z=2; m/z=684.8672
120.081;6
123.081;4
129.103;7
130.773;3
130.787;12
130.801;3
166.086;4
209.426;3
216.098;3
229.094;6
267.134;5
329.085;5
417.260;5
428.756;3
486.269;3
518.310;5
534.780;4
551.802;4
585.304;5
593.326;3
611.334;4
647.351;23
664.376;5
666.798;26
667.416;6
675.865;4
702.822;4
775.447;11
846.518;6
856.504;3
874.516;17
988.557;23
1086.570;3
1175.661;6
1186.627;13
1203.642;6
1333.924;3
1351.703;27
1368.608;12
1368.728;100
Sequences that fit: {"RLFTEKVNNTF": "very strong"}
Modified residues: none; Formula: C62H97N17O18; Monoisotopic mass: 1367.7197 Da; Precursor error: +0.1 ppm; Bond coverage: 8 of 10; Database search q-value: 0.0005; From protein: Cytoskeleton-associated protein 2 (CKAP2, Q8WWK9); Protein positions: 417-427
Interpreted peaks: {"1368.728": "precursor", "988.557": "b8", "647.351": "b5", "874.516": "b7", "1186.627": "b10-NH3", "775.447": "b6", "120.081": "immonium F", "1203.642": "b10", "846.518": "a7", "417.260": "b3", "267.134": "y2", "518.310": "b4", "675.865": "precursor-H2O++", "551.802": "b9++", "166.086": "y1", "593.326": "b10-H2O++", "428.756": "b7-H2O++", "856.504": "b7-H2O", "486.269": "b8-NH3++"}

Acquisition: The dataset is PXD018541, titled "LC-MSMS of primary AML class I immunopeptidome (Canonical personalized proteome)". Derived from Homo sapiens. About 98 million thawed leukemic blasts were snap-frozen. MHC class I peptides were immunopurified and analysed by label-free LC-MS/MS on a Q Exactive HF, mostly in two technical replicates per sample. Sample details: material: leukemic blasts; clinical group: acute myeloid leukemia; extract: MHC class I peptides. These peptides were analyzed without prior protease digestion. MS instrument: Q Exactive HF.